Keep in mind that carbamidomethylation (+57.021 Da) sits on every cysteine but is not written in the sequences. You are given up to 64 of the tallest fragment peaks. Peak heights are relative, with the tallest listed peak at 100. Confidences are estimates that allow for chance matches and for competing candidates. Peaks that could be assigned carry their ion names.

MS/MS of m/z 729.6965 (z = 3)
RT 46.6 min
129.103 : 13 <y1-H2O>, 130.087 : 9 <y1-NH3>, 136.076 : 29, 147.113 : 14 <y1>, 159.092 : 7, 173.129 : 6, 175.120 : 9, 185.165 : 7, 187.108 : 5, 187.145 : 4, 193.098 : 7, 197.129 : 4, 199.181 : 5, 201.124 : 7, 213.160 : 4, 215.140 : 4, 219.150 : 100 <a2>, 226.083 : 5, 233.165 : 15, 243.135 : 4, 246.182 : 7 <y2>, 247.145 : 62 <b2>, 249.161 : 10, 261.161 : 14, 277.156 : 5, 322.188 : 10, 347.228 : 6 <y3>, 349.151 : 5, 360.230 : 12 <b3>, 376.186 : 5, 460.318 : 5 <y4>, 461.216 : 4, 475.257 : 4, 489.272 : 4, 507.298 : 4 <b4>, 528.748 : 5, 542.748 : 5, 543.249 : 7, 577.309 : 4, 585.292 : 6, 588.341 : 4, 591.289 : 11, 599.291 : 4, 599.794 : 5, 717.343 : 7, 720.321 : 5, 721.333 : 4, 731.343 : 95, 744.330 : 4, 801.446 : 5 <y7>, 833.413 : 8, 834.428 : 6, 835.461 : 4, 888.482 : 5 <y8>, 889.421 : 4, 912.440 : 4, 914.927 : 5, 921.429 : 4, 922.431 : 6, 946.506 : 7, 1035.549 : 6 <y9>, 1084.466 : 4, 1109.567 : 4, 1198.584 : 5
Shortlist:
- FVIFLDVKHFSPEDLTVK and an iron(III) ion in place of three protons (+52.911 Da), position not fixed by the fragments (prob. 0.90)
Precursor neutral mass: 2186.068 Da

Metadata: The sample derives from Homo sapiens. Recorded for this sample: material: lens fiber cells; extract: urea-insoluble fraction. Proteolysis was carried out with trypsin. Acquisition details: instrument Q Exactive, fragmentation HCD.